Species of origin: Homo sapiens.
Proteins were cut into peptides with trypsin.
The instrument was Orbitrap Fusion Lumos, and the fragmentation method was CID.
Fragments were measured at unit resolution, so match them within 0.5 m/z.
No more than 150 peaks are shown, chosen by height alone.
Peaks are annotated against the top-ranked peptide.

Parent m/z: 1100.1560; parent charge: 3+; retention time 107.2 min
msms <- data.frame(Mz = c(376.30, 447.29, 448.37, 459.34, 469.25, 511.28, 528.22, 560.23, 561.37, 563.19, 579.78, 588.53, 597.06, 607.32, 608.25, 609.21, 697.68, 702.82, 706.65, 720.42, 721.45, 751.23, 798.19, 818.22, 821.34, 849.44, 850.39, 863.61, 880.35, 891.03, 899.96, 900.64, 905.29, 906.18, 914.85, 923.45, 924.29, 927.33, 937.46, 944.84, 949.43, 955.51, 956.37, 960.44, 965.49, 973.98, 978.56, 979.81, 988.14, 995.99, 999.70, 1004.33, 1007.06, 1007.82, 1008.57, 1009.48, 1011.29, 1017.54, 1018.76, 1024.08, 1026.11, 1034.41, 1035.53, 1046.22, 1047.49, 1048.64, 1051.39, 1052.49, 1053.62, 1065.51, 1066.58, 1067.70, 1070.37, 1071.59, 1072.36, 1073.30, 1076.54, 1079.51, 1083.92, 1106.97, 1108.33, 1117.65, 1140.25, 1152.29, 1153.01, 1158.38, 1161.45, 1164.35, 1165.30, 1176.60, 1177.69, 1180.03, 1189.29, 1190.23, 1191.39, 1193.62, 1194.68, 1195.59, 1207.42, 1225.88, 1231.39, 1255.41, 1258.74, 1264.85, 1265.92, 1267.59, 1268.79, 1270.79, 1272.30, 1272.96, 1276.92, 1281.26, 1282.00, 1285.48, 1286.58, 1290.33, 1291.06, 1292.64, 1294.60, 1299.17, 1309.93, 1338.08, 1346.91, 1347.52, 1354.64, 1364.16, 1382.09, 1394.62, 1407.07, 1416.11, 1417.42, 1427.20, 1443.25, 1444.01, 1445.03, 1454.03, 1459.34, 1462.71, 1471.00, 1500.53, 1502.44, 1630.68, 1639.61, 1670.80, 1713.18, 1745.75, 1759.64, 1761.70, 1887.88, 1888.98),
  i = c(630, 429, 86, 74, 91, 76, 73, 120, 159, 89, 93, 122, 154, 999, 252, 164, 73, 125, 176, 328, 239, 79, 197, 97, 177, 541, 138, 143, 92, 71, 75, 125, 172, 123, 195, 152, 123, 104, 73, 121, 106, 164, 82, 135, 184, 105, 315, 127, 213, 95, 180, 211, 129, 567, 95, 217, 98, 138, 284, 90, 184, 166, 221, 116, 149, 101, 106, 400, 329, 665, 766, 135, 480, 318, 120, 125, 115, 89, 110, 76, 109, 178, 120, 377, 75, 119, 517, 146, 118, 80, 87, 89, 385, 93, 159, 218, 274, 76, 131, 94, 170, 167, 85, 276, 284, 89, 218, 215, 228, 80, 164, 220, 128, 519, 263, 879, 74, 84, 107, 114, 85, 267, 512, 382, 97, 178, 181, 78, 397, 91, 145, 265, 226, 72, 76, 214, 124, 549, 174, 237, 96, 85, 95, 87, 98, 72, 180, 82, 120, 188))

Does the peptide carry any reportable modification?
Yes, list carbamidomethylation on C25 and a TMT 6/10/11-plex tag on K27.

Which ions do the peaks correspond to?
376.30 is y1, 447.29 is y2, 607.32 is y3, 720.42 is y4, 849.44 is y5, 978.56 is y6, 1065.51 is y7, 1193.62 is y8, 899.96 is y13²⁺, 1007.82 is y15²⁺, 1407.07 is y22²⁺, 923.45 is b9, 1070.37 is b10, 1285.48 is b12, 1500.53 is b14, 751.23 is b14²⁺, 1117.65 is b20²⁺, 1161.45 is b21²⁺, 1290.33 is b23²⁺, 1346.91 is b24²⁺, 960.44 is y6-H2O, 1047.49 is y7-H2O, 1176.60 is y8-NH3, 1394.62 is y10-NH3, 891.03 is y13-H2O²⁺, 905.29 is b9-H2O, 1052.49 is b10-H2O, 459.34 is a5, 448.37 is y2 M+1, 608.25 is y3 M+1, 850.39 is y5 M+1, 906.18 is b9-H2O M+1, 1048.64 is y7-H2O M+1, 1286.58 is b12 M+1

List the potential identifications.
EGTQASEGYFSQSQEEEFAQSEELC(+57.02)AK(+229.16) - 99%

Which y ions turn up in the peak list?
y1, y2, y3, y4, y5, y6, y7, y8, y13, y15 and y22.